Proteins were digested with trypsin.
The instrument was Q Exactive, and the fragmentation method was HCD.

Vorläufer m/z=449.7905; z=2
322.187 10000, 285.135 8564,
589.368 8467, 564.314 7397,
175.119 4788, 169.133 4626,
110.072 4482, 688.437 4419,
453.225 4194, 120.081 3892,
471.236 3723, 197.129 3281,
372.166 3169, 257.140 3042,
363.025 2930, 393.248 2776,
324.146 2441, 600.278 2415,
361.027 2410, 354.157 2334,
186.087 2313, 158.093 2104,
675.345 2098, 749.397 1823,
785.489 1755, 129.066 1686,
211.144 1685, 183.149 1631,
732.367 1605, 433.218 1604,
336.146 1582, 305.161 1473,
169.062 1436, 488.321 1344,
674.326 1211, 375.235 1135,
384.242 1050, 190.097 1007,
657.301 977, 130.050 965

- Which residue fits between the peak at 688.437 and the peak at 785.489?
  A gap of 97.052 fits proline (P), residue mass 97.053.

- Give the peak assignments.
  175.119,y1 +R
375.235,y3 +LS
488.321,y4 +I
589.368,y5 +T
688.437,y6 +V
785.489,y7 +P
393.248,y7²⁺
211.144,b2 +LP
158.093,y1-NH3
384.242,y7-H2O²⁺
183.149,a2

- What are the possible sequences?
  {"LPVTILSR": 0.99}
Likely interfering peptide: HFSVEGQLEFR (3+), giving b2 285.135, y2 322.187, b3 372.166, b4 471.236, y4 564.314, b5 600.278, b6 657.301, y6 749.397